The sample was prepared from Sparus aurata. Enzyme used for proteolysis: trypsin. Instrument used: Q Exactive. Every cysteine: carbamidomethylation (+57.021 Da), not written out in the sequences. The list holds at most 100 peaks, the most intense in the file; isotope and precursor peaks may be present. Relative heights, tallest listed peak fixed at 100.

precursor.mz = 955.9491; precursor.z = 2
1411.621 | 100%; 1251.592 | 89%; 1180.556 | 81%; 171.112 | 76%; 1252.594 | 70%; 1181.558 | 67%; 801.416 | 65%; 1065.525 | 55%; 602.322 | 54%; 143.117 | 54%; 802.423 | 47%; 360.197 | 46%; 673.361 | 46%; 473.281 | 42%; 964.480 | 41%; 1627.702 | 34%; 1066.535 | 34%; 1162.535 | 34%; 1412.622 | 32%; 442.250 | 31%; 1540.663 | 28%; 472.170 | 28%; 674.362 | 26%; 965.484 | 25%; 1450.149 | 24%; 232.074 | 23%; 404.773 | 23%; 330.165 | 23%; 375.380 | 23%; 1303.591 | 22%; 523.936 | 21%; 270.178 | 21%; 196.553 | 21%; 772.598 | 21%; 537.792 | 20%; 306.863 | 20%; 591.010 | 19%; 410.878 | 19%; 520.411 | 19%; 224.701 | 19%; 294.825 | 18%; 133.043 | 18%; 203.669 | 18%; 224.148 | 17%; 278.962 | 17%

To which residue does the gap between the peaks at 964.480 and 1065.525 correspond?
Between the peaks lies a gap of 101.045, matching threonine (T), for which the residue mass is 101.048.

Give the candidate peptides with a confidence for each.
AVLSECADTYQAELGQR, almost certain

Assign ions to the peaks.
{"1411.621": "y12", "1251.592": "y11", "1180.556": "y10", "171.112": "b2", "1252.594": "y11 iso1", "1181.558": "y10 iso1", "801.416": "y7", "1065.525": "y9", "602.322": "y5", "143.117": "a2", "802.423": "y7 iso1", "360.197": "y3", "673.361": "y6", "473.281": "y4", "964.480": "y8", "1627.702": "y14", "1066.535": "y9 iso1", "1162.535": "y10-H2O", "1412.622": "y12 iso1", "1540.663": "y13", "674.362": "y6 iso1", "965.484": "y8 iso1", "232.074": "int(CA)", "330.165": "int(LSE)", "133.043": "Imm-C(cam)"}

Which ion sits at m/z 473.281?
The signal at m/z 473.281 corresponds to y4, namely the last 4 residues (LGQR), charge 1+.